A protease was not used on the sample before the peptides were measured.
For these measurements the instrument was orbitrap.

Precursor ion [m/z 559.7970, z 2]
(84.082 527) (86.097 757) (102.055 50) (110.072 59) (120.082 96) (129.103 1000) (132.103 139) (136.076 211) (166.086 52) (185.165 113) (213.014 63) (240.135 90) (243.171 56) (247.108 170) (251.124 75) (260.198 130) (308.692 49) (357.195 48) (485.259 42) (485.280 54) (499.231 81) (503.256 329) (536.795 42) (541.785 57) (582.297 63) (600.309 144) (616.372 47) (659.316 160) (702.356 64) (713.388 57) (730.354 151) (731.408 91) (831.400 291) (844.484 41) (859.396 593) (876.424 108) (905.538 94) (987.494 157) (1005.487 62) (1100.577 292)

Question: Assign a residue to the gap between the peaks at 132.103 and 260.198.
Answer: The gap equals 128.095 and corresponds to lysine (K), which has a residue mass of 128.095.

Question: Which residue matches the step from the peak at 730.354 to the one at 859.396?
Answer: With a residue mass of 129.043, glutamate (E) matches the gap of 129.042.

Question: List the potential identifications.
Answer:
* [Gln->pyro-Glu]-QYLDRAEKL (very high, 99%)

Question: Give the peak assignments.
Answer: 84.082 K-NH3 immonium, 86.097 L/I immonium, 102.055 E immonium, 132.103 y1, 136.076 Y immonium, 243.171 y2-NH3, 247.108 a2, 260.198 y2, 308.692 y5^2+, 616.372 y5, 659.316 b5, 702.356 a6, 713.388 y6-H2O, 730.354 b6, 731.408 y6, 831.400 a7, 844.484 y7, 859.396 b7, 987.494 b8

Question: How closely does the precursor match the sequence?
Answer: Theory gives m/z 559.7957; the error is then +2.4 ppm.

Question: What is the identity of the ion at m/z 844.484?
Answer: At m/z 844.484 the ion is y7, which denotes the last 7 residues (LDRAEKL), charge 1+.

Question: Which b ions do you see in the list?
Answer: b5, b6, b7 and b8.

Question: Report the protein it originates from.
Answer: Vacuolar protein sorting-associated protein 4A (VPS4A, Q9UN37), residues 62 to 70.